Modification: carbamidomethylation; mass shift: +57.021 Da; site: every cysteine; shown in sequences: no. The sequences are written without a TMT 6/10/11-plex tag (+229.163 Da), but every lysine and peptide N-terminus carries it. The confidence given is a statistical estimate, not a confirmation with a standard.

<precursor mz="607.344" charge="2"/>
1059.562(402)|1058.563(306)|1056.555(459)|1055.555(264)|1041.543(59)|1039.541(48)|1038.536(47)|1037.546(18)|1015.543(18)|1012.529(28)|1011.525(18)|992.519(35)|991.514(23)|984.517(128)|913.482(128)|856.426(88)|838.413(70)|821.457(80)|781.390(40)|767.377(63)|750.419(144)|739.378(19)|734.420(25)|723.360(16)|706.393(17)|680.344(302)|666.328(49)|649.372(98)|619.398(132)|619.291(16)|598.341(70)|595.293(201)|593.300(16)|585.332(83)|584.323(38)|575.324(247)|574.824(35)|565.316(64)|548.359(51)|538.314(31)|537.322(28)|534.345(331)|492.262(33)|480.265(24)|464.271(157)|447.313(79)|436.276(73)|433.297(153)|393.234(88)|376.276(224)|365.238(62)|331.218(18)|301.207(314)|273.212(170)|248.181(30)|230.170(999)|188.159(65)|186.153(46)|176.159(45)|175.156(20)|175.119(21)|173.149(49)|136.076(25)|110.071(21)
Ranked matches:
1. YSDATAK	0.99
Chemical formula: C48[13C]8H90N10[15N]2O17
Monoisotopic mass: 1212.6756 Da
Intensity explained: 32%
From protein: Tax1-binding protein 1 homolog (Tax1bp1, Q3UKC1)
Position in protein: 224-230
Assignments: [(136.08, "Imm-Y"), (230.17, "whole tag"), (365.24, "a1"), (376.28, "y1"), (393.23, "b1"), (447.31, "y2"), (480.27, "b2"), (548.36, "y3"), (595.29, "b3"), (598.34, "prec-H2O 2+"), (619.40, "y4"), (666.33, "b4"), (734.42, "y5"), (739.38, "a5"), (767.38, "b5"), (821.46, "y6"), (838.41, "b6")]

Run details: The study's record names Homo sapiens and Mus musculus. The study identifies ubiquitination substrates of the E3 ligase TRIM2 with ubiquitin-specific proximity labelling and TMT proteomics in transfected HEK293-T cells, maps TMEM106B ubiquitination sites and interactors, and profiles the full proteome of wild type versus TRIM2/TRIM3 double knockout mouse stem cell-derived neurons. Recorded for this sample: method: TMT isobaric labelling, high pH reversed-phase fractionation, nanoLC-MS/MS DDA; fraction: fraction 10. The digestion used trypsin. Fragmented using HCD.